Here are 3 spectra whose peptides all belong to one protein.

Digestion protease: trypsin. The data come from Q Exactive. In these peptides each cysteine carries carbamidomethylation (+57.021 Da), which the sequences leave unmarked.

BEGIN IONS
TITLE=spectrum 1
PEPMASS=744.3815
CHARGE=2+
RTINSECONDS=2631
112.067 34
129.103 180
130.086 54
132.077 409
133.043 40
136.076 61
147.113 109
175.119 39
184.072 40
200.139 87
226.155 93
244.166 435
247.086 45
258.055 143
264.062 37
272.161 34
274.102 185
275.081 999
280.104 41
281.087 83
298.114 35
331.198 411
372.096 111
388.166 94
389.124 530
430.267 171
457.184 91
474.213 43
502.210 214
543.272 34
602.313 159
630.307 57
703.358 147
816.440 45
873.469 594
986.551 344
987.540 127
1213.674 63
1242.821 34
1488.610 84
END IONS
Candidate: NCNIIGITGDVSPK
Confidence: 0.99
Other candidates: none
Fragment ions: 129.103 y1-H2O, 130.086 y1-NH3, 133.043 imm(C(cam)), 147.113 y1, 226.155 y2-H2O, 244.166 y2, 247.086 a2, 258.055 b2-NH3, 272.161 int GIT, 274.102 int TGD, 275.081 b2, 331.198 y3, 372.096 b3-NH3, 388.166 int CNI, 389.124 b3, 430.267 y4, 474.213 a4, 502.210 b4, 602.313 y6, 703.358 y7, 816.440 y8, 873.469 y9, 986.551 y10, 1213.674 y12

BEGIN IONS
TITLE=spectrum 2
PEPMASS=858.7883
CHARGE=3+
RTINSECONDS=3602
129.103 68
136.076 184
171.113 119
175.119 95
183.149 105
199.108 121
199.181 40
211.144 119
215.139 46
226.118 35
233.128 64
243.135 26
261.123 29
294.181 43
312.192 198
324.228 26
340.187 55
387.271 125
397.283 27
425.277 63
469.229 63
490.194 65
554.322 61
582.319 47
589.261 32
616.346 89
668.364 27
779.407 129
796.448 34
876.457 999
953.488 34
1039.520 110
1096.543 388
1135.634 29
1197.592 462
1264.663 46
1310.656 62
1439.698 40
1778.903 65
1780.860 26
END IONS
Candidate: TPLIENKPLEEITGYPYNDVIR
Confidence: 0.99
Other candidates: none
Fragment ions: 136.076 imm(Y), 171.113 a2, 175.119 y1, 183.149 int PL-CO, 199.108 b2, 211.144 int PL, 215.139 int IT, 233.128 int YP-CO, 243.135 y4-NH3(2+), 261.123 int YP, 294.181 b3-H2O, 312.192 b3, 324.228 int PLI, 340.187 int PLE, 387.271 y3, 397.283 a4, 425.277 b4, 469.229 int PLEE, 490.194 int PYND, 554.322 b5, 589.261 int PYNDV, 616.346 y5, 668.364 b6, 779.407 y6, 796.448 b7, 876.457 y7, 1039.520 y8, 1096.543 y9, 1135.634 b10, 1197.592 y10, 1264.663 b11, 1310.656 y11, 1439.698 y12, 1778.903 y15

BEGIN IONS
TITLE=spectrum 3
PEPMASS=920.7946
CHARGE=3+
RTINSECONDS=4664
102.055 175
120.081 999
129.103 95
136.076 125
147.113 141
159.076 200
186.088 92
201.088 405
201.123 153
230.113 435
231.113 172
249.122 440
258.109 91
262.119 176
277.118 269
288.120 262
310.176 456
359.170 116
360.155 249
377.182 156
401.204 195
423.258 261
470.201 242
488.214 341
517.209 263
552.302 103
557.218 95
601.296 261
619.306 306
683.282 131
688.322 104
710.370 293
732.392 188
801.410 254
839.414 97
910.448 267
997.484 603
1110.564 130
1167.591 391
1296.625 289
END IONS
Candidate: EFTQILSIAEFNAEGLSAESAEIYK
Confidence: 0.99
Other candidates: none
Fragment ions: 102.055 a1, 120.081 imm(F), 129.103 y1-H2O, 136.076 imm(Y), 147.113 y1, 159.076 int SA, 186.088 int NA, 201.088 int AE, 201.123 int LS, 230.113 int TQ, 249.122 a2, 258.109 int AEG, 262.119 int FN, 277.118 b2, 288.120 int SAE, 310.176 y2, 359.170 int FTQ-H2O, 360.155 b3-H2O, 377.182 int FTQ, 401.204 int SIAE, 423.258 y3, 488.214 b4-H2O, 552.302 y4, 601.296 b5-H2O, 619.306 b5, 710.370 y6, 732.392 b6, 801.410 b7-H2O, 839.414 y7, 910.448 y8, 997.484 y9, 1110.564 y10, 1167.591 y11, 1296.625 y12

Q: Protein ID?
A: Thioredoxin domain-containing protein (TPE_2389, S6A1R6, Treponema pedis).

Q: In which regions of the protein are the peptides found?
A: TPLIENKPLEEITGYPYNDVIR (133-154), EFTQILSIAEFNAEGLSAESAEIYK (158-182), NCNIIGITGDVSPK (266-279).

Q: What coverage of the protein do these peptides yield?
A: 17% of the sequence (61 out of 360 residues).